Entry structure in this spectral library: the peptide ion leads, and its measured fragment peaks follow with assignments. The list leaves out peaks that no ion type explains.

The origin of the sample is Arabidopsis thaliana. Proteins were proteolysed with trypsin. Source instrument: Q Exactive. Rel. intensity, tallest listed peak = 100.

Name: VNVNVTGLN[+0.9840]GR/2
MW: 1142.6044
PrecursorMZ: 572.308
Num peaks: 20
86.097 23 imm L/I
87.056 5 imm N
175.119 8 y1
186.124 25 a2
197.093 14 b2-NH3
214.119 100 b2
232.141 68 y2
313.188 16 b3
328.163 6 int NVN
330.141 4 y3-NH3
347.169 15 y3
410.207 9 b4-NH3
427.230 8 b4
517.275 23 y5
563.806 5 precursor-NH3^2
618.321 52 y6
717.393 18 y7
814.411 7 y8-NH3
831.437 37 y8
930.497 19 y9
Match confidence: 0.99

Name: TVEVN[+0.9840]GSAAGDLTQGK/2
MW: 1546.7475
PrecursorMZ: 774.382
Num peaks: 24
129.102 21 y1-H2O
130.086 11 y1-NH3
147.113 14 y1
173.129 100 a2
183.113 14 b2-H2O
186.124 6 y2-H2O
201.124 86 b2
204.134 12 y2
215.139 6 int LT
229.118 6 int VE
330.166 72 b3
332.193 10 y3
433.240 17 y4
546.327 13 y5
609.802 16 y13^2
718.376 26 y7
789.412 25 y8
860.451 11 y9
947.477 13 y10
1004.507 17 y11
1119.531 98 y12
1218.608 20 y13
1329.643 10 y14-H2O
1347.640 11 y14
Match confidence: 0.99

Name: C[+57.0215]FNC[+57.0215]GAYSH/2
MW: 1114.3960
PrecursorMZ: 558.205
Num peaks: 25
87.056 6 imm N
110.072 24 imm H
120.081 11 imm F
133.043 42 a1
136.076 9 imm Y
156.077 51 y1
225.099 9 y2-H2O
243.109 31 y2
275.082 7 int NC[+57.0215]
280.112 100 a2
289.097 6 int C[+57.0215]GA
308.107 15 b2
332.102 4 int NC[+57.0215]G
379.160 3 int GAYS
403.139 9 int NC[+57.0215]GA
405.122 3 b3-NH3
406.174 15 y3
422.150 11 b3
477.210 5 y4
534.234 19 y5
549.202 4 precursor-H2O^2
694.257 11 y6
790.290 3 y7-H2O
791.286 10 y7-NH3
808.305 20 y7
Match confidence: 0.99

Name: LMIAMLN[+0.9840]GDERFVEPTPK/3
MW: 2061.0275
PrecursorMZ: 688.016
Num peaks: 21
147.113 12 y1
157.134 10 int IA-CO
185.129 17 int IA
217.137 100 a2
226.156 15 y2-H2O
244.166 91 y2
245.132 77 b2
316.169 26 int MIA
358.216 15 b3
424.256 23 y4-H2O
429.253 9 b4
442.266 22 y4
551.796 20 y9^2
637.824 26 y11^2
695.339 41 y12^2
751.885 20 y13^2
752.381 24 y13^2 isotope
817.395 38 y14^2
852.919 57 y15^2
909.470 37 y16^2
1389.684 15 y12
Match confidence: 0.98